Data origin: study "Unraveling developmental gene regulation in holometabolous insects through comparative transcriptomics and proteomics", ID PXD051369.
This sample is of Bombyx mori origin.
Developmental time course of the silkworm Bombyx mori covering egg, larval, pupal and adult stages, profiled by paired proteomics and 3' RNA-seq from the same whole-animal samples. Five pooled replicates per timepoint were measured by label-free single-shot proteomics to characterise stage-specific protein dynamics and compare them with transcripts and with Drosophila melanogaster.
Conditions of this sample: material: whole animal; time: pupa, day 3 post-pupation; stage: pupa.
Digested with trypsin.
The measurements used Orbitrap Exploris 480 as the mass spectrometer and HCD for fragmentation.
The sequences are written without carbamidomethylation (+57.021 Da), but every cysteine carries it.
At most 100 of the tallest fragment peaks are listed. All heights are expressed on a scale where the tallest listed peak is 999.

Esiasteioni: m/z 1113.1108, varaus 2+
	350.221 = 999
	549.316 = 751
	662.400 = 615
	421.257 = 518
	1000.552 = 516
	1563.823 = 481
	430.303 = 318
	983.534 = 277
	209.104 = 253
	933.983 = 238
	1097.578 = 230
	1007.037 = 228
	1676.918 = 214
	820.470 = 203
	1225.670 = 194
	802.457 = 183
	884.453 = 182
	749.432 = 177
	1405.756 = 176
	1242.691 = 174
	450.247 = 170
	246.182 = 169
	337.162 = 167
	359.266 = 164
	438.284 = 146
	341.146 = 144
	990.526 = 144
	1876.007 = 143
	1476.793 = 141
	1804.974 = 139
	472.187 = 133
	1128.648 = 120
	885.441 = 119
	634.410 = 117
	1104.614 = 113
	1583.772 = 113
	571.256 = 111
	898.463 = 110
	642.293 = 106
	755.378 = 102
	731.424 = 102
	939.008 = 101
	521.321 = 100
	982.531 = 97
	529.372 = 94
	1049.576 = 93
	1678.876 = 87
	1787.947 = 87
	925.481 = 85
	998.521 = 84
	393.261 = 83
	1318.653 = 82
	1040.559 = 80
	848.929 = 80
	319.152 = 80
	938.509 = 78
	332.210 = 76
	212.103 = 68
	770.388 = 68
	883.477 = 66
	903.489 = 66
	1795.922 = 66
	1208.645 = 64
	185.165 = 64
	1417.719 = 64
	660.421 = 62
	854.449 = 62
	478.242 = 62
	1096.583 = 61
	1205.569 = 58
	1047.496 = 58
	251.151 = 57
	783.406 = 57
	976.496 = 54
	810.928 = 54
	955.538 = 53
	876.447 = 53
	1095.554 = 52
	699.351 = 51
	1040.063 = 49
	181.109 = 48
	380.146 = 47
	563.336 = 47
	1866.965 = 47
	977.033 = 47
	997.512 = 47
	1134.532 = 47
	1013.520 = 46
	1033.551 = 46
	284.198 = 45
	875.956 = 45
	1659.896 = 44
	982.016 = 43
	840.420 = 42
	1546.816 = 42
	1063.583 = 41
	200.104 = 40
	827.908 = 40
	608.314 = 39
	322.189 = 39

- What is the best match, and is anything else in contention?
  VLHAQISAYNKPNEMVALVK 99%

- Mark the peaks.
  350.22,b3
549.32,b5
662.40,b6
421.26,b4
1000.55,y9
1563.82,y14
430.30,y4
983.53,b9
209.10,int. HA
933.98,b17^2+
1097.58,b10
1007.04,y18^2+
1676.92,y15
820.47,b8
1225.67,b11
802.46,b8-18
749.43,b7
1405.76,y12
1242.69,y11
450.25,int. LHAQ
246.18,y2
337.16,int. HAQ
359.27,y3
341.15,int. PNE
990.53,b18^2+
1876.01,y17
1476.79,y13
1804.97,y16
472.19,int. PNEM
1128.65,y10
634.41,a6
571.26,int. PNEMV
898.46,b16^2+
642.29,int. PNEMVA
731.42,b7-18
939.01,y17^2+ iso1
521.32,a5
529.37,y5
1787.95,y16-17
998.52,y18-17^2+
393.26,a4
1040.56,b19^2+ iso1
848.93,b15^2+
938.51,y17^2+
332.21,b3-18
212.10,int. PN
1795.92,b16
1208.65,b11-17
185.17,a2
251.15,int. LH
783.41,b14^2+
955.54,a9
1040.06,b19^2+
181.11,int. HA-28
1866.97,b17
284.20,int. VAL
1659.90,y15-17
982.02,b18-17^2+
840.42,b15-17^2+
1063.58,y19^2+
200.10,int. AQ
322.19,int. LHA

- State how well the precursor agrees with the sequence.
  The error is +1.5 ppm relative to the theoretical m/z of 1113.1092.